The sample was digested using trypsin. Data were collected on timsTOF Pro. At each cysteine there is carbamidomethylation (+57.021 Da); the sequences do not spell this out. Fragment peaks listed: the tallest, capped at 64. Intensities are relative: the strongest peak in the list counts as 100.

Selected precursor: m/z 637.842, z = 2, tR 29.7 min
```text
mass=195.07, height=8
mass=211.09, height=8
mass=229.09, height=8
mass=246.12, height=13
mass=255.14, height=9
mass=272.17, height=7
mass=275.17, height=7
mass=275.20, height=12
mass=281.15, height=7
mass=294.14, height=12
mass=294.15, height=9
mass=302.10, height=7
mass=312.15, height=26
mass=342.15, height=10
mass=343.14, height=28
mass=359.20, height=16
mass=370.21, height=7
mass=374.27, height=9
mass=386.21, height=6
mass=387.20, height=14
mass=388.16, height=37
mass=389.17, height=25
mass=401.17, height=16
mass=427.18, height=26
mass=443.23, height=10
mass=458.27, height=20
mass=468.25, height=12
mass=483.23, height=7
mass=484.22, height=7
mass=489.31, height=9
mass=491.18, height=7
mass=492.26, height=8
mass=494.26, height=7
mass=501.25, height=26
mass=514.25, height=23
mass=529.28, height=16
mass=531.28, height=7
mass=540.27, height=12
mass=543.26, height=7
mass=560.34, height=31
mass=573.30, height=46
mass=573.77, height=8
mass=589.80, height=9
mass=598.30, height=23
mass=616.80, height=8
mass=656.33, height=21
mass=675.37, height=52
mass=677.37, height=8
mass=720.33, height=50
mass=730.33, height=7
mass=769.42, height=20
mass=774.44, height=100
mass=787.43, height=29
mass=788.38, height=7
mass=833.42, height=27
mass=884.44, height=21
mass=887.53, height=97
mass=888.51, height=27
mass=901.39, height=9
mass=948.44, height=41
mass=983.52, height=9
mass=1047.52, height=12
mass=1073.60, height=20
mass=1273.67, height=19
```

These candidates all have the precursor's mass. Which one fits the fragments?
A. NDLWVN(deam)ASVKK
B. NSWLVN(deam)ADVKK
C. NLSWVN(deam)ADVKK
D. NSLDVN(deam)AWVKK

(B)
b and y ions matched: 3 for A, 11 for B, 8 for C and 4 for D.

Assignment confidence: 99%
Annotation:
- y2, 275.20
- N(deam)AD internal, 302.10
- y3, 374.27
- SWL internal, 387.20
- b3, 388.16
- VN(deam)AD internal, 401.17
- b4-H2O, 483.23
- b4-NH3, 484.22
- y4, 489.31
- b4, 501.25
- y5, 560.34
- y6, 675.37
- y7, 774.44
- y8, 887.53
- b8, 901.39
- y9, 1073.60